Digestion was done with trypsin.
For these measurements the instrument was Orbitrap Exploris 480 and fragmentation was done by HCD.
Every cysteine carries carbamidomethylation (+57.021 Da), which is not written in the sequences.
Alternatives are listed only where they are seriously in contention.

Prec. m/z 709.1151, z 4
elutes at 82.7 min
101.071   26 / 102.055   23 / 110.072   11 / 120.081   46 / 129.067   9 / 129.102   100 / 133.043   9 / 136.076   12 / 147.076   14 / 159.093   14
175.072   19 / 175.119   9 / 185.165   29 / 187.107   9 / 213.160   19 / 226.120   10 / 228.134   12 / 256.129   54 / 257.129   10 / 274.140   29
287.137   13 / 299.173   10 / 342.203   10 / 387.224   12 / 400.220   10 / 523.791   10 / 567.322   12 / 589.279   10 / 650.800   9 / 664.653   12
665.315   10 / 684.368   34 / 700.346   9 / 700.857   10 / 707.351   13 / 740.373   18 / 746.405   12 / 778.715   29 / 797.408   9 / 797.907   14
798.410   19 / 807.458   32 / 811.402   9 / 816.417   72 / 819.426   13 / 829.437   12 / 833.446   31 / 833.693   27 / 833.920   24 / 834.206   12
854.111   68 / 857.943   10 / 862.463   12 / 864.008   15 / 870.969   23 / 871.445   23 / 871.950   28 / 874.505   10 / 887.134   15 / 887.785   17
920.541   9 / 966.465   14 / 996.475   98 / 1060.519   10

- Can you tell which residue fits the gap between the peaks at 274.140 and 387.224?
  Observed difference: 113.084. Matching residue: leucine or isoleucine (L/I). Residue mass: 113.084.

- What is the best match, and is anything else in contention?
  SSVLLDVKPWDDETDMKKLEETVR
Est. probability: 99%
Other possibilities: none in contention

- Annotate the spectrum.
  102.055  immonium E
147.076  a2
159.093  immonium W
175.072  b2
175.119  y1
256.129  b3-H2O
274.140  b3
342.203  internal LLD
387.224  b4
567.322  y9 2+
664.653  y16 3+
707.351  y17 3+
740.373  y18 3+
746.405  y6
778.715  y19 3+
816.417  y20 3+
854.111  y21 3+
874.505  y7
887.134  y22 3+
996.475  y16 2+
1060.519  y17 2+

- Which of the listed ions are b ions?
  b2, b3 and b4.

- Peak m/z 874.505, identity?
  m/z 874.505 is identified as y7, representing the last 7 residues (KLEETVR), charge 1+.

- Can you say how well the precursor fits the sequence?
  m/z (calc) = 709.1127; error = +3.4 ppm.